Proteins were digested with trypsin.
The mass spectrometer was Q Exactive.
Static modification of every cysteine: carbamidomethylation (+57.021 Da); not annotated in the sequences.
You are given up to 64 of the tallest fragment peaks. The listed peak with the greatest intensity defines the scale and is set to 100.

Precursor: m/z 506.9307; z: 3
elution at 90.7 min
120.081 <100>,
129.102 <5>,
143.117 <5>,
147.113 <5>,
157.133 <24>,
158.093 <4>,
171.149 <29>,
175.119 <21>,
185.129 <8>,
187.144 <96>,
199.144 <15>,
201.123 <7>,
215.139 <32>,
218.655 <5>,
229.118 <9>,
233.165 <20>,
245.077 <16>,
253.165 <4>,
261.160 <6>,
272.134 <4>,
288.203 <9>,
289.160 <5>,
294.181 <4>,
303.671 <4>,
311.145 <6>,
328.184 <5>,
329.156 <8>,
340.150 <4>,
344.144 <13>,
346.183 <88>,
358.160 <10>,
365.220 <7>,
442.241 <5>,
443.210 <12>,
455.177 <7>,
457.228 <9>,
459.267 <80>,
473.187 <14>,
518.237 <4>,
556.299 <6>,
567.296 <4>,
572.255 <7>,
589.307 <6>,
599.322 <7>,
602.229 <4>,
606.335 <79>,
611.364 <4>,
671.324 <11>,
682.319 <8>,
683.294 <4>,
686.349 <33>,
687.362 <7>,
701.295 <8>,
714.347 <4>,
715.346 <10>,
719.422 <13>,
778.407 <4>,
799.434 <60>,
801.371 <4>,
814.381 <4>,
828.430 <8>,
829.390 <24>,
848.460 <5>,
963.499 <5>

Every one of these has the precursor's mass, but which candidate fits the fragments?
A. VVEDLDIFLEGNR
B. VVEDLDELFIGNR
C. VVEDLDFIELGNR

B
Matched b and y ions per candidate: 10 for A, 14 for B and 11 for C.

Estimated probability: 99%
Marked peaks:
- 120.081: imm F
- 158.093: y1-NH3+
- 171.149: a2+
- 175.119: y1+
- 199.144: b2+
- 201.123: internal VE-CO
- 229.118: internal VE
- 233.165: internal LF-CO
- 245.077: internal ED
- 261.160: internal LF
- 272.134: y2-NH3+
- 289.160: y2+
- 303.671: y5++
- 328.184: b3+
- 329.156: y3-NH3+
- 340.150: internal EDL-H2O
- 344.144: internal VED
- 346.183: y3+
- 358.160: internal EDL
- 442.241: y4-NH3+
- 443.210: b4+
- 457.228: internal VEDL
- 459.267: y4+
- 473.187: internal EDLD
- 556.299: b5+
- 589.307: y5-NH3+
- 606.335: y5+
- 671.324: b6+
- 719.422: y6+
- 848.460: y7+
- 963.499: y8+